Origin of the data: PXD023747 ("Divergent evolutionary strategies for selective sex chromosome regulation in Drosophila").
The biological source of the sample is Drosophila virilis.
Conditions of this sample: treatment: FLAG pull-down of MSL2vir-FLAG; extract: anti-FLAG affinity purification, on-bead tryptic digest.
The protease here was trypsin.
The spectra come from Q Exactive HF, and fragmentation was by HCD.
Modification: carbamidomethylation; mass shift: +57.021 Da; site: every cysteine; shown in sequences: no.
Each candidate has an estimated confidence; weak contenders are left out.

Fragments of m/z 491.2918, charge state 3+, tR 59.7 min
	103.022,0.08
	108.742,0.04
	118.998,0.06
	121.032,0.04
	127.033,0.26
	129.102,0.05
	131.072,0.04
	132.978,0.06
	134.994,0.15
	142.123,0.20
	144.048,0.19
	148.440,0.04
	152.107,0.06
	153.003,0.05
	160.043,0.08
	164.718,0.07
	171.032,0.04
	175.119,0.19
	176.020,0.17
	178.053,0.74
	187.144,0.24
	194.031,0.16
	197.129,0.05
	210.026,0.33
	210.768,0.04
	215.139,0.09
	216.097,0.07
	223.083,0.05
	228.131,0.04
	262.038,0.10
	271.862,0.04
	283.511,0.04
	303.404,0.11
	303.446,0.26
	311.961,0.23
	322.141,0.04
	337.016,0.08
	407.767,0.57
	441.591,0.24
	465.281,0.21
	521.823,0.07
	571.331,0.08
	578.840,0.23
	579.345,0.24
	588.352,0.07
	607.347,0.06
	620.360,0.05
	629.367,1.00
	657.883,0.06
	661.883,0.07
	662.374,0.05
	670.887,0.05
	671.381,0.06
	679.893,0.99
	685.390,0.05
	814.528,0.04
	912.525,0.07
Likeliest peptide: ITTNLDIISGLRR (secure)
Mods: none
Theoretical neutral mass: 1470.8518 Da
Matched intensity: 49%
Bond coverage: 7 of 12
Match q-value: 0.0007
Protein: Exosome complex component 10 homolog (Dvir\GJ23053, B4M173)
Location: 121-133
Taxon: Drosophila virilis
Residues whose order the peaks leave open: I7-R12
Peak annotations: y_1 at 175.119; a_2 at 187.144; b_2-18 at 197.129; b_2 at 215.139; int TN at 216.097; y_7^2 at 407.767; y_8^2 at 465.281; y_9^2 at 521.823; y_5-17 at 571.331; y_10^2 at 578.840; y_10^2+i at 579.345; y_11-18^2 at 620.360; y_11^2 at 629.367; y_12-18^2 at 670.887; y_12-17^2 at 671.381; y_12^2 at 679.893; y_7 at 814.528; y_8-17 at 912.525